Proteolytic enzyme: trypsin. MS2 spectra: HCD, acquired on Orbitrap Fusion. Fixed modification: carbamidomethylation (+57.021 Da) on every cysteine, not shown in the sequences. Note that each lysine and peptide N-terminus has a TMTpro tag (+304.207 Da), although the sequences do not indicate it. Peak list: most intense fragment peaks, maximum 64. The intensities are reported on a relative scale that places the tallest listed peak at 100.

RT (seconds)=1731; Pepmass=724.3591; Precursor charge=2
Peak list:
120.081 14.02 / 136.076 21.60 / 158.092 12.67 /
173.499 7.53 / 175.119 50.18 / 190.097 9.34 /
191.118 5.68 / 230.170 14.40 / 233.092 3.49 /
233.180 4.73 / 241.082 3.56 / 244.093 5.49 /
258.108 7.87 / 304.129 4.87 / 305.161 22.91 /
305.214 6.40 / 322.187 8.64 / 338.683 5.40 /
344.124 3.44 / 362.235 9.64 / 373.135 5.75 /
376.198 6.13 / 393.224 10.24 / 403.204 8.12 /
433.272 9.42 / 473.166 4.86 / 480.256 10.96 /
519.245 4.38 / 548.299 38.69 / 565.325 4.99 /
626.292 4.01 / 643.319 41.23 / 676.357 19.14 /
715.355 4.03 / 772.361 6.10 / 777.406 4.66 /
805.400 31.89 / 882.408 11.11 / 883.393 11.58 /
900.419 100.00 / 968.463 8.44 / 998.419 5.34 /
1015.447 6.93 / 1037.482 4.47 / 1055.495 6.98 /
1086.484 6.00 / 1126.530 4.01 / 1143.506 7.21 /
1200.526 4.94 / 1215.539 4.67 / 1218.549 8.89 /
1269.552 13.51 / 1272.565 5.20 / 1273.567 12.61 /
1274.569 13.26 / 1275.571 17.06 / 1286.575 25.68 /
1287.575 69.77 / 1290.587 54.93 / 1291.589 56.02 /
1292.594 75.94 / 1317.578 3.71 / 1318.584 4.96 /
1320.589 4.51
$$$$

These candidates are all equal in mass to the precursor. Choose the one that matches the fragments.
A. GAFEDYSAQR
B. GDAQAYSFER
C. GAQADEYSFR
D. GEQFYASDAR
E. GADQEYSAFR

E

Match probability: 99%
Interpreted peaks: 175.119 (y1+), 322.187 (y2+), 393.224 (y3+), 480.256 (y4+), 643.319 (y5+), 772.361 (y6+), 900.419 (y7+), 1015.447 (y8+), 1086.484 (y9+), 362.235 (b1+), 433.272 (b2+), 548.299 (b3+), 676.357 (b4+), 805.400 (b5+), 968.463 (b6+), 1055.495 (b7+), 1126.530 (b8+), 158.092 (y1-NH3+), 305.161 (y2-NH3+), 376.198 (y3-NH3+), 626.292 (y5-NH3+), 882.408 (y7-H2O+), 883.393 (y7-NH3+), 998.419 (y8-NH3+), 1037.482 (b7-H2O+), 777.406 (a5+), 715.355 (parent-H2O++), 244.093 (DQ internal), 258.108 (QE internal), 373.135 (DQE internal), 120.081 (immonium F), 136.076 (immonium Y), 305.214 (tag ion)